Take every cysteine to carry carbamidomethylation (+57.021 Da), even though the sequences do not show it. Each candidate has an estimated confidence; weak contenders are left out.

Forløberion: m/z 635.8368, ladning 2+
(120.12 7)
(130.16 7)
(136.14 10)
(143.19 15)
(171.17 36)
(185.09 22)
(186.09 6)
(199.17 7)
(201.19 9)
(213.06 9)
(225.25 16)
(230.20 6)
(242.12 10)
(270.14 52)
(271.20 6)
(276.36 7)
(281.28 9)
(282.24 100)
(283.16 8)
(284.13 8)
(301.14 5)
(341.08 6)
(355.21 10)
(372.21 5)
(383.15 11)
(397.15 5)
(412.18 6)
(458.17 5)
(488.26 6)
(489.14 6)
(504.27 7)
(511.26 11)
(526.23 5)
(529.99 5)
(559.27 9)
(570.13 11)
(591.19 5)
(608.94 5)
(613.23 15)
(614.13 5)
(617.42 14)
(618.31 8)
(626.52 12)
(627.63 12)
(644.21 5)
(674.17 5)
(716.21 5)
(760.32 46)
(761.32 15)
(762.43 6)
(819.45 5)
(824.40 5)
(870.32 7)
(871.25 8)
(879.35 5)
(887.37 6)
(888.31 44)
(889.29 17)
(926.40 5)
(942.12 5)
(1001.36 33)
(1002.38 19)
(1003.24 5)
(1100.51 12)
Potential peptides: {"VAVIQFSEDPR(+10.01)": "confident"}
Calculated monoisotopic mass: 1269.6593 Da
Error: -0.2 ppm
Share of listed intensity explained: 64%
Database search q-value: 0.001
Residues whose order the peaks leave open: V1-A2
Assigned peaks: 185.09 [y1], 282.24 [y2], 397.15 [y3], 526.23 [y4], 613.23 [y5], 760.32 [y6], 888.31 [y7], 1001.36 [y8], 1100.51 [y9], 171.17 [b2], 270.14 [b3], 383.15 [b4], 511.26 [b5], 870.32 [y7-H2O], 871.25 [y7-NH3], 143.19 [a2], 242.12 [a3], 355.21 [a4], 120.12 [F immonium], 614.13 [y5 isotope], 761.32 [y6 isotope], 889.29 [y7 isotope], 1002.38 [y8 isotope]

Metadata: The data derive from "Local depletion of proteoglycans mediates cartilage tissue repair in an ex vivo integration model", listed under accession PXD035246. The specimen is from Sus scrofa domesticus. Recorded for this sample: material: articular cartilage explant; medium: SILAC DMEM with 10% dialyzed FBS, heavy arginine and lysine. Proteolysis: trypsin. MS2 spectra: HCD, acquired on Orbitrap Fusion Lumos. Fragment m/z values are accurate only to about 0.5.